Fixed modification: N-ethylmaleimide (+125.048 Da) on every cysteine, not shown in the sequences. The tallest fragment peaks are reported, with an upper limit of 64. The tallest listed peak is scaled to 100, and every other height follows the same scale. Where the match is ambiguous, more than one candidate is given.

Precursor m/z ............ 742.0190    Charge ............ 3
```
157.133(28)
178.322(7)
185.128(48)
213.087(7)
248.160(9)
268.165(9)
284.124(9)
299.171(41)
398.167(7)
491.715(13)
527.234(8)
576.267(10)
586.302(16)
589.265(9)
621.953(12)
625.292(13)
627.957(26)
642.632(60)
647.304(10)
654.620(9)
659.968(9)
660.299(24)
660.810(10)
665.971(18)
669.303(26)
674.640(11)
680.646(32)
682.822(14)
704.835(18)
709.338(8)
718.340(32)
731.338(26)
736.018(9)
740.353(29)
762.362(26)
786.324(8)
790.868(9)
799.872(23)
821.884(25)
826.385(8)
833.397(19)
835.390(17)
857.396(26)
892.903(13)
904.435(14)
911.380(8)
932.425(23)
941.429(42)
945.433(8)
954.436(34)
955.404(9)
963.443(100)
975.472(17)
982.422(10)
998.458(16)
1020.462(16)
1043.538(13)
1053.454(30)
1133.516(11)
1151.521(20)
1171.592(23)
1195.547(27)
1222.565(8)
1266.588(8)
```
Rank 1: unidentified
Measured neutral mass: 2223.035 Da

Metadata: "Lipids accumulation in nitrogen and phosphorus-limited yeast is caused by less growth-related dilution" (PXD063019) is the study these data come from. Species listed for the study: Yarrowia lipolytica and Rhodotorula toruloides. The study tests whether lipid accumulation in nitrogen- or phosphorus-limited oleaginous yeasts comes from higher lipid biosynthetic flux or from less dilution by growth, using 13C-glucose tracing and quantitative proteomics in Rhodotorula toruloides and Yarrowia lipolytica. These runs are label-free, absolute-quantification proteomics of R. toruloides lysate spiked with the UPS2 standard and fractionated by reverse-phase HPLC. Recorded for this sample: strain: IFO0880; material: cells; method: label-free data-dependent acquisition, Orbitrap Fusion Lumos. Protein cleavage by trypsin. How were the ions fragmented? By HCD.